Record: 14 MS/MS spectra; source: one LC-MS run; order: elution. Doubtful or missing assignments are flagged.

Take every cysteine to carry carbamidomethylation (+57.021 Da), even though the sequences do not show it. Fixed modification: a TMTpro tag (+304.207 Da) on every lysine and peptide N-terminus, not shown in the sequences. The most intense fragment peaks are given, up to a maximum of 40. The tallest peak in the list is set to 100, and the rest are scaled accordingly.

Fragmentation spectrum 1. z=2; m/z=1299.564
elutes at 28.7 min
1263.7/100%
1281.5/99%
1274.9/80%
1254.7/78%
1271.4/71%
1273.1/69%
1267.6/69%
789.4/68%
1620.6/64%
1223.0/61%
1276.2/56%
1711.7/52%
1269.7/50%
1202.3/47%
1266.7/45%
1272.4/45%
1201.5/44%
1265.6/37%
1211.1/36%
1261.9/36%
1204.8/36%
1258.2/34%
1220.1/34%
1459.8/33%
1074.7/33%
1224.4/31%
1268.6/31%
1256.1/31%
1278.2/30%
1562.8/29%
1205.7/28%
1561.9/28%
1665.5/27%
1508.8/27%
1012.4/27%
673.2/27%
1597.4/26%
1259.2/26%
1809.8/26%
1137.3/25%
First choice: IQQDSES(ph)GDELSSSSTEQMR (very weak); or IQQDS(ph)ESGDELSSSSTEQMR (very weak)
Too few site-determining ions to place the modification firmly.
Assignments, taking the likeliest candidate:
  789.4 b4
  1012.4 y9
  1074.7 b7-H3PO4
  1254.7 y11
  1711.7 y16-H3PO4
  1809.8 y16

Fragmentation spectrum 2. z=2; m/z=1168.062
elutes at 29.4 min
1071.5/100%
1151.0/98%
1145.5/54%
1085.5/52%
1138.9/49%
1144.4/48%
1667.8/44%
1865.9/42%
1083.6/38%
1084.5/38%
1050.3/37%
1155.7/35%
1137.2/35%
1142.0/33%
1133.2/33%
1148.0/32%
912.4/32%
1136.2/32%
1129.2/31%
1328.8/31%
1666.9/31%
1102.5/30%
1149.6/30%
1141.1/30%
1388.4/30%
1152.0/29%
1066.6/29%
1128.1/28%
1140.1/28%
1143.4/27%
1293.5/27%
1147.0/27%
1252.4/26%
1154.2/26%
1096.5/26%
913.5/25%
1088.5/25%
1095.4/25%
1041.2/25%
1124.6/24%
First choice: S(ph)PTPQNQDGDTMVEK (very weak); or SPT(ph)PQNQDGDTMVEK (very weak)
Too few site-determining ions to place the modification firmly.
Assignments, taking the likeliest candidate:
  1066.6 y7-NH3
  1083.6 y7
  1252.4 b8

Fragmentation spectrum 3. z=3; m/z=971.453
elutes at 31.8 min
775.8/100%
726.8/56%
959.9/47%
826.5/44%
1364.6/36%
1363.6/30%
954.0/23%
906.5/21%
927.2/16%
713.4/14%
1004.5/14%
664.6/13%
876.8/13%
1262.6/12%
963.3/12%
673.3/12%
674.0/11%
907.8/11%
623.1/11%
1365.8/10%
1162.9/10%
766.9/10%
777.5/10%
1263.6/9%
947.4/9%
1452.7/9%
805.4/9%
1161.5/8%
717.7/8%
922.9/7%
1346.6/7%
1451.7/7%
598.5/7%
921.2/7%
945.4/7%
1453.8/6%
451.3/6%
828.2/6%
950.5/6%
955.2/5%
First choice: EENQTGPTTTPS(ph)DTQDLDM(ox)K (weak); or EENQTGPTTTPSDT(ph)QDLDM(ox)K (weak)
Too few site-determining ions to place the modification firmly.
Protein's organism: Mus musculus
Assignments, taking the likeliest candidate:
  451.3 y1
  598.5 y2
  673.3 b10-H2O++
  713.4 y3
  726.8 y9++ or y10-H3PO4++
  775.8 y10++
  805.4 b4
  826.5 y4
  876.8 y12++
  906.5 b5
  927.2 y13++
  945.4 b6-H2O
  955.2 y15-H3PO4++
  963.3 b6
  1161.5 b8
  1262.6 b9
  1263.6 b9 iso1
  1346.6 b10-NH3
  1363.6 b10
  1451.7 y10-H3PO4
  1452.7 y9
  1453.8 y9 iso1

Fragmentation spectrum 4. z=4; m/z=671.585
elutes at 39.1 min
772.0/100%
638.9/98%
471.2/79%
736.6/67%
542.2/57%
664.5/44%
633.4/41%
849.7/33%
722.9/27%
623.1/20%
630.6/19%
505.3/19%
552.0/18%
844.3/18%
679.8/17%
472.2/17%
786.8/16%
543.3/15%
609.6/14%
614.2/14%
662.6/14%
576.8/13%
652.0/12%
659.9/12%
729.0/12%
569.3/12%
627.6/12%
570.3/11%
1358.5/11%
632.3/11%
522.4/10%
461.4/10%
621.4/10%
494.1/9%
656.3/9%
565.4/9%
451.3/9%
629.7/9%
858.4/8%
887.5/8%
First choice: HLS(ph)STSDDEPLSSVNHAAK (weak); or HLSS(ph)TSDDEPLSSVNHAAK (very weak); or HLSSTS(ph)DDEPLSSVNHAAK (very weak); or HLSST(ph)SDDEPLSSVNHAAK (very weak)
Too few site-determining ions to place the modification firmly.
Protein's organism: Mus musculus
Assignments, taking the likeliest candidate:
  451.3 y1
  505.3 y2-NH3
  522.4 y2
  565.4 b8-H3PO4++
  614.2 b8++
  629.7 b9-H3PO4++
  664.5 y10++
  729.0 y11++
  786.8 y12++
  844.3 y13++ or y5
  887.5 y14++

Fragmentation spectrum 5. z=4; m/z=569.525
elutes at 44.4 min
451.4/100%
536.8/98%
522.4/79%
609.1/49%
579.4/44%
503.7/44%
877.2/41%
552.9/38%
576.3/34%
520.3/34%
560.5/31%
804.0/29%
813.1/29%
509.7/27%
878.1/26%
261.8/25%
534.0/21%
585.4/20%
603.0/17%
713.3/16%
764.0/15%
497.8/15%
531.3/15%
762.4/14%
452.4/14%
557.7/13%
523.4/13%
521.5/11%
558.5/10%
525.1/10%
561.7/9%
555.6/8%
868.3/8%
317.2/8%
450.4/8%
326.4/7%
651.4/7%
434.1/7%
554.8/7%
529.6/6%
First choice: FSHS(ph)YLSDSDTEAK (weak); or FS(ph)HSYLSDSDTEAK (very weak); or FSHSYLS(ph)DSDTEAK (very weak)
Too few site-determining ions to place the modification firmly.
Protein's organism: Mus musculus
Assignments, taking the likeliest candidate:
  261.8 y2++
  326.4 y3++
  451.4 y1
  503.7 b5++
  522.4 y2
  523.4 y2 iso1
  554.8 b7-H3PO4++
  560.5 b6++
  609.1 y13+++
  651.4 y3
  713.3 b10-H3PO4++
  762.4 b10++
  764.0 b11-H3PO4++
  804.0 b11-H2O++
  813.1 b11++
  877.2 b12++

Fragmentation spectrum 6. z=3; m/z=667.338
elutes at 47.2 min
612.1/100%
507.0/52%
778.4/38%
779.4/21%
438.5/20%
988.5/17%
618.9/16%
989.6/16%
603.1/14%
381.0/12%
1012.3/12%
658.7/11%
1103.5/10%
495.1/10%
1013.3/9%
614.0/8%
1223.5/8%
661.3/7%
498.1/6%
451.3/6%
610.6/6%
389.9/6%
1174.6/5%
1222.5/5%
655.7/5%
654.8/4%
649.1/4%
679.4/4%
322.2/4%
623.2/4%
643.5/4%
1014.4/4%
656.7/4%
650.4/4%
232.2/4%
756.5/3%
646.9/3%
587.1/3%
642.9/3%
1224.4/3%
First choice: VTSSVPLPSGGTSS(ph)PSR (weak); or VTSSVPLPSGGTSSPS(ph)R (very weak); or VTSSVPLPSGGTS(ph)SPSR (very weak)
Too few site-determining ions to place the modification firmly.
Protein's organism: Mus musculus
Assignments, taking the likeliest candidate:
  438.5 b6++
  495.1 b7++
  507.0 y10++
  587.1 b9++
  603.1 y12-H2O++ or y12-NH3++
  612.1 y12++
  655.7 y14-H3PO4++
  679.4 b4
  778.4 b5
  779.4 b5 iso1
  988.5 b7
  1012.3 y10
  1013.3 y10 iso1
  1222.5 y12
  1223.5 y13-H3PO4
  1224.4 y13-H3PO4 iso1

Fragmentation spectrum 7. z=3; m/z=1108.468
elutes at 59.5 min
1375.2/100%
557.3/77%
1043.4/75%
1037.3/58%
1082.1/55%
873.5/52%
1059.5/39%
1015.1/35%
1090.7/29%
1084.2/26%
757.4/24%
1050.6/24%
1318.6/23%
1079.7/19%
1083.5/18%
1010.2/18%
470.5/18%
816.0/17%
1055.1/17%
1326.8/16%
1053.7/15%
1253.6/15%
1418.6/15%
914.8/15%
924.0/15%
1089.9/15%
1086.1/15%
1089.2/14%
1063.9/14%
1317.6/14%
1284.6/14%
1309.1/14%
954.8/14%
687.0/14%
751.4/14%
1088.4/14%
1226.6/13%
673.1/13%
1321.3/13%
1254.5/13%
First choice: DHFPIEEAEEEDTS(ph)S(ph)QEESISPTPR (very weak); or DHFPIEEAEEEDTSSQEES(ph)IS(ph)PTPR (very weak); or DHFPIEEAEEEDTSS(ph)QEESIS(ph)PTPR (very weak); or DHFPIEEAEEEDTS(ph)SQEESIS(ph)PTPR (very weak)
Too few site-determining ions to place the modification firmly.
Assignments, taking the likeliest candidate:
  470.5 y4
  557.3 y5 or b2
  687.0 b9++
  751.4 b10++
  757.4 y7
  816.0 b11++
  873.5 b12++
  924.0 b13++
  1043.4 b6
  1082.1 b15-H2O++
  1318.6 b19-H2O++
  1375.2 b20-H2O++ or y23-H2O++
  1418.6 b21-H2O++

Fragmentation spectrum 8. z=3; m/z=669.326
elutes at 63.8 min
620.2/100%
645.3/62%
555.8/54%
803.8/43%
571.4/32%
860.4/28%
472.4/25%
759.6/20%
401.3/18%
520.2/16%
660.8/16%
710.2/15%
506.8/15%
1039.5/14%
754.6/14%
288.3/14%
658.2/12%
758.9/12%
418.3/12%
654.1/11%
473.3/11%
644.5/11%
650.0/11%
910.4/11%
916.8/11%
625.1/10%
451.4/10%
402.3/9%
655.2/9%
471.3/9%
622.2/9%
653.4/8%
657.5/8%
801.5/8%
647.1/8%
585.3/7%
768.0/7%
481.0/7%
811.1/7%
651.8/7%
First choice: TS(ph)STGEEEESLAILR (very weak); or TSS(ph)TGEEEESLAILR (very weak); or TSST(ph)GEEEESLAILR (very weak); or T(ph)SSTGEEEESLAILR (very weak)
Too few site-determining ions to place the modification firmly.
Protein's organism: Mus musculus
Assignments, taking the likeliest candidate:
  288.3 y2
  401.3 y3 or y7++
  472.4 y4
  585.3 y5
  754.6 b12-H3PO4++
  758.9 b11-H2O++
  768.0 b11++
  801.5 y7
  803.8 b12++
  811.1 b13-H3PO4++
  860.4 b13++
  916.8 b14++

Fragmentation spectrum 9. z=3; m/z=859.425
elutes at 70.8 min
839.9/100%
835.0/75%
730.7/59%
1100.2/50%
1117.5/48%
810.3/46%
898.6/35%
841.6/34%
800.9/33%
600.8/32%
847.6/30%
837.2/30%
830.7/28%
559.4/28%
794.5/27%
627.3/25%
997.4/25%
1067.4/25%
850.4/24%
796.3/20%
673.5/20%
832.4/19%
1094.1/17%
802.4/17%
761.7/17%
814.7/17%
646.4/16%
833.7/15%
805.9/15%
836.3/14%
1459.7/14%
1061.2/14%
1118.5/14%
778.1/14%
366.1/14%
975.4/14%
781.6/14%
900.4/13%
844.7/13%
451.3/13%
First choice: DNSQTPAVPAPDLEPIPSTS(ph)R (weak); or DNSQTPAVPAPDLEPIPS(ph)TSR (very weak); or DNSQTPAVPAPDLEPIPST(ph)SR (very weak)
Too few site-determining ions to place the modification firmly.
Protein's organism: Mus musculus
Assignments, taking the likeliest candidate:
  559.4 b8++
  627.3 y5
  646.4 y11++
  730.7 y13++
  805.9 b13++
  832.4 b5-H2O
  837.2 y7
  850.4 b5
  975.4 b16++
  1067.4 b18++
  1117.5 b8
  1118.5 b8 iso1
  1459.7 y13

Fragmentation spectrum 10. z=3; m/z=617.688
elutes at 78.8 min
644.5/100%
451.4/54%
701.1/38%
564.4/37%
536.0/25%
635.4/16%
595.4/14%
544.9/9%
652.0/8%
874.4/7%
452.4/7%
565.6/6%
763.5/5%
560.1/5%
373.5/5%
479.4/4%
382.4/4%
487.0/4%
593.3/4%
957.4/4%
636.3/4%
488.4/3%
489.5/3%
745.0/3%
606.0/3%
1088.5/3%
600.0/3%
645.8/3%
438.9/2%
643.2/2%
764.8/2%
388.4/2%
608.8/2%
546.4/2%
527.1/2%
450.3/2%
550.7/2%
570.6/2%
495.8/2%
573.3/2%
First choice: S(ph)TSTITLQALK (very weak); or ST(ph)STITLQALK (very weak); or STS(ph)TITLQALK (very weak); or STST(ph)ITLQALK (very weak)
Too few site-determining ions to place the modification firmly.
Protein's organism: Mus musculus
Assignments, taking the likeliest candidate:
  382.4 y4++
  438.9 y5++
  451.4 y1
  452.4 y1 iso1
  536.0 b7-H2O++
  544.9 b7++
  560.1 b8-H3PO4++
  564.4 y2
  565.6 y2 iso1
  573.3 b2
  595.4 b9-H3PO4++
  608.8 b8++
  635.4 y3
  636.3 y3 iso1
  644.5 b9++
  652.0 b10-H3PO4++
  701.1 b10++
  763.5 y4
  874.4 b5
  957.4 b6-H2O
  1088.5 b7

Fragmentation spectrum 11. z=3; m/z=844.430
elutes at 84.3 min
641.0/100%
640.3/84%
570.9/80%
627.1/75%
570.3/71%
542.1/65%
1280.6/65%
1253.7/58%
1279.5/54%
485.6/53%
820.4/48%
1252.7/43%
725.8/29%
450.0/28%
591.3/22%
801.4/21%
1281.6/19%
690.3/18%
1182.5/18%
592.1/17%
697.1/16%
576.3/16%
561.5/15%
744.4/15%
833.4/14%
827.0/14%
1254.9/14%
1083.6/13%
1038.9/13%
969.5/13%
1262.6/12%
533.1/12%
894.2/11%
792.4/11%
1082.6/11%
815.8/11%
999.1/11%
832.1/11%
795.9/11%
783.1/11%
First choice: AEAPAGPALGLPS(ph)PEVESGLER (moderate); or AEAPAGPALGLPSPEVES(ph)GLER (very weak)
Too few site-determining ions to place the modification firmly.
Protein's organism: Mus musculus
Assignments, taking the likeliest candidate:
  570.3 b10++
  576.3 b3
  591.3 y11-H3PO4++
  627.1 b11++
  640.3 y11++
  690.3 y6
  697.1 y12++
  744.4 b5
  801.4 b6
  894.2 y17++
  969.5 b8
  1082.6 b9
  1182.5 y10
  1252.7 b11
  1279.5 y11

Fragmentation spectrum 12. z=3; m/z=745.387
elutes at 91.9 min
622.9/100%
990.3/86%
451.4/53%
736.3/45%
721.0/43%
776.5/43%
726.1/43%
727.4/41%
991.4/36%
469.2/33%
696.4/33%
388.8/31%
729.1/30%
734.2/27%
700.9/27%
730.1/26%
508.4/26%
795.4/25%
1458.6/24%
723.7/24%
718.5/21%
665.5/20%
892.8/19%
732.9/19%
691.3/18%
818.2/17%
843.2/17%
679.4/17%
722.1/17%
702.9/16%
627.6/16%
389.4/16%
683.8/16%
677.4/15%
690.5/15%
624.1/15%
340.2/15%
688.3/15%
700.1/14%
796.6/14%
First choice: T(ph)FEDIPLEEPEVK (strong)
Cleavages seen: 5 of 12 | Protein's organism: Mus musculus
Assignments:
  340.2 y3++
  388.8 y4++
  451.4 y1
  622.9 y8++
  665.5 b8++
  679.4 y3 or y9++
  721.0 b9-H2O++
  776.5 y4
  843.2 b11++ or b12-H3PO4++
  892.8 b12++
  990.3 b5
  991.4 b5 iso1
  1458.6 b9

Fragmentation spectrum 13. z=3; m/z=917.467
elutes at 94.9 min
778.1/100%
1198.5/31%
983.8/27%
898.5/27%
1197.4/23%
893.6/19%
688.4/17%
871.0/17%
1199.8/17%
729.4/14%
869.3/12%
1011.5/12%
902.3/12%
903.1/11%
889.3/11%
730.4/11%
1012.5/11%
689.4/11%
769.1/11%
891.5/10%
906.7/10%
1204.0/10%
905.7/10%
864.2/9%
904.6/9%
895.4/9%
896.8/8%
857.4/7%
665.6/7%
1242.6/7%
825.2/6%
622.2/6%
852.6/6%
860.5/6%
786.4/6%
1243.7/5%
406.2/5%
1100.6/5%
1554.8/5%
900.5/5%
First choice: SQS(ph)VPGAWPGASPLSSQPLLGSSR (very weak); or SQSVPGAWPGAS(ph)PLSSQPLLGSSR (very weak); or S(ph)QSVPGAWPGASPLSSQPLLGSSR (very weak); or SQSVPGAWPGASPLSS(ph)QPLLGSSR (very weak)
Too few site-determining ions to place the modification firmly.
Assignments, taking the likeliest candidate:
  406.2 y4
  688.4 b4-H3PO4
  729.4 y7
  786.4 b4
  857.4 y8
  860.5 b14++
  895.4 b15-H2O++ or b15-NH3++
  896.8 y18-H2O++
  898.5 b16-H3PO4++
  905.7 y18++
  1011.5 b7 or b17++
  1197.4 b8

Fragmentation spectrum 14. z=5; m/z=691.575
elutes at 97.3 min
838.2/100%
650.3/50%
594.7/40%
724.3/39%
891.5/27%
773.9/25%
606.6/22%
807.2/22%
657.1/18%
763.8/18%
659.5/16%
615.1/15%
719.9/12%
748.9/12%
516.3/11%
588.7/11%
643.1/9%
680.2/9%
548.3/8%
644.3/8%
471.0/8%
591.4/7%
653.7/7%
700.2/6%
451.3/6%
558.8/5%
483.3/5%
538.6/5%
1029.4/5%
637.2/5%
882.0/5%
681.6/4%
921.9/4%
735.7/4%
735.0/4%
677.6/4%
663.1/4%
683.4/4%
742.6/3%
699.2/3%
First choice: LIRPEYAWIVQPASGAVSDRPGAS(ph)PK (strong); or LIRPEYAWIVQPASGAVS(ph)DRPGASPK (very weak)
Too few site-determining ions to place the modification firmly.
Cleavages seen: 8 of 25 | Protein's organism: Mus musculus
Assignments, taking the likeliest candidate:
  451.3 y1
  548.3 y2
  594.7 y15+++
  606.6 y8++
  650.3 y10-H3PO4++ or y9++
  659.5 a3
  724.3 b9++
  735.0 y11++
  773.9 b10++
  807.2 y13++

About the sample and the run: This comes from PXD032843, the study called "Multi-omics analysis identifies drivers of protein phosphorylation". The sample derives from Mus musculus. Experimental condition: strain: Collaborative Cross strains (mixed in multiplex); material: kidney; treatment: fasted 6 hours; extract: Fe-NTA phosphopeptide enrichment; multiplexed samples: male and female mice of 58 Collaborative Cross strains plus pooled reference. Proteins were proteolysed with trypsin. Fragmentation = CID. Low-resolution MS/MS; allow 0.5 m/z on fragment masses.